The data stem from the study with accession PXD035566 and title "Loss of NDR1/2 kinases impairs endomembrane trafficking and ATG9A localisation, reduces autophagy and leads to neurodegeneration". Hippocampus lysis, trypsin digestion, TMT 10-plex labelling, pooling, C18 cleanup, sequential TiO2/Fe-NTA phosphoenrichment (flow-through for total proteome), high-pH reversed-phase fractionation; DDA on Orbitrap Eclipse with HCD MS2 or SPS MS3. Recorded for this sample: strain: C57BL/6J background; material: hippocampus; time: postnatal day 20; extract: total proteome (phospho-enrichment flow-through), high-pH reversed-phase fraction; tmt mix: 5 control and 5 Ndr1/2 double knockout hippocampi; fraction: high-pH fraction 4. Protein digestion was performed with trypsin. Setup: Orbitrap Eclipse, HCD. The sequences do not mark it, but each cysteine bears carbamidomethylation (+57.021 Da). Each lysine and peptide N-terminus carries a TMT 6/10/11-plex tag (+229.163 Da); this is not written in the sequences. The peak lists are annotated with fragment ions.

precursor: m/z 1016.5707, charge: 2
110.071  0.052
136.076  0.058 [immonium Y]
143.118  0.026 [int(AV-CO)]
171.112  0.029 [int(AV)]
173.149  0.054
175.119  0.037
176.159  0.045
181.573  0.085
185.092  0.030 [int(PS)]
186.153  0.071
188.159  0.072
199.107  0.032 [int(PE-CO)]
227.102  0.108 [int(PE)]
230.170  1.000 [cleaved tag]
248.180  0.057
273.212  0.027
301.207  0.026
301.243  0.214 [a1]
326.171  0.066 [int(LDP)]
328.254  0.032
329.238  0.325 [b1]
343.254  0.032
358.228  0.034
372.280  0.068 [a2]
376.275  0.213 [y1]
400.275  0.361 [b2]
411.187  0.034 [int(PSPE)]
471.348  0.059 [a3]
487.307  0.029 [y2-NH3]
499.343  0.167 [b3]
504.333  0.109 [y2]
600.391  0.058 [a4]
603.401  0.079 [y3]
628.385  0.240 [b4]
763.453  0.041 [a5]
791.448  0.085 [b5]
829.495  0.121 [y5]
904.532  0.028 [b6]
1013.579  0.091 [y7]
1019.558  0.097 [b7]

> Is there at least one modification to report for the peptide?
Nope.

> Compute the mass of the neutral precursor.
M = (m/z − 1.00728) × 2 = 2031.127 Da.

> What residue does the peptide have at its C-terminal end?
K = lysine.

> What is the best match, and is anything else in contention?
  VAVEYLDPSPEVQK (prob. 99%)

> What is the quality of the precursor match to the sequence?
Theory gives m/z 1016.5720; the error is then -1.3 ppm.

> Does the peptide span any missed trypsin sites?
No site was missed.

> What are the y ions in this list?
y1, y2, y3, y5 and y7.

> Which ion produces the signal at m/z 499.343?
Peak at m/z 499.343, assigned b3: the first 3 residues (VAV), charge 1+.